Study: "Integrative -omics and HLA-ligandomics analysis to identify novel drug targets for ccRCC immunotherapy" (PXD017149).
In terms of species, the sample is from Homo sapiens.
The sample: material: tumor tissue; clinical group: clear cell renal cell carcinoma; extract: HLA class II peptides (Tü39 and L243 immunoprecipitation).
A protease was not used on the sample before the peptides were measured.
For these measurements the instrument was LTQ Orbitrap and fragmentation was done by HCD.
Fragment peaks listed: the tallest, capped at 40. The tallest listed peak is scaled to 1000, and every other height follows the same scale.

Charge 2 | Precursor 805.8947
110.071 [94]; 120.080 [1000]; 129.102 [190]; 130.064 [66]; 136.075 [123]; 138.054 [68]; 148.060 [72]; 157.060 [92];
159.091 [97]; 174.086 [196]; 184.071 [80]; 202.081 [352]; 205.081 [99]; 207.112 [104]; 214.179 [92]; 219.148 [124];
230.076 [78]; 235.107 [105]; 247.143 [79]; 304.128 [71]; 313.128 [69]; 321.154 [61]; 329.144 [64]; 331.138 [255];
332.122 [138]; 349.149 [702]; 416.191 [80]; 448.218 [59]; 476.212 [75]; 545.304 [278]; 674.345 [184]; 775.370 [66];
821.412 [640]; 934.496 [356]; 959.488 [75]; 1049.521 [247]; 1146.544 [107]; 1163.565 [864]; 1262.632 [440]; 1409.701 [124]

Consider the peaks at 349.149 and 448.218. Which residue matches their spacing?
The peaks are 99.069 apart, matching valine (V) with residue mass 99.068.

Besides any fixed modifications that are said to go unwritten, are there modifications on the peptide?
No modification to report.

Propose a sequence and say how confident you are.
1. NSFVNDIFERIAGE 99%

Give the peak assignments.
Imm-F (120.080); y1 (148.060); a2 (174.086); b2-H2O (184.071); b2 (202.081); y2 (205.081); int. SF-CO (207.112); int. FV-CO (219.148); int. ND (230.076); int. SF (235.107); int. FV (247.143); a3 (321.154); int. VND (329.144); b3-H2O (331.138); b3-NH3 (332.122); b3 (349.149); b4 (448.218); int. FVND (476.212); y5 (545.304); y6 (674.345); y7 (821.412); y8 (934.496); y9 (1049.521); y10-NH3 (1146.544); y10 (1163.565); y11 (1262.632); y12 (1409.701)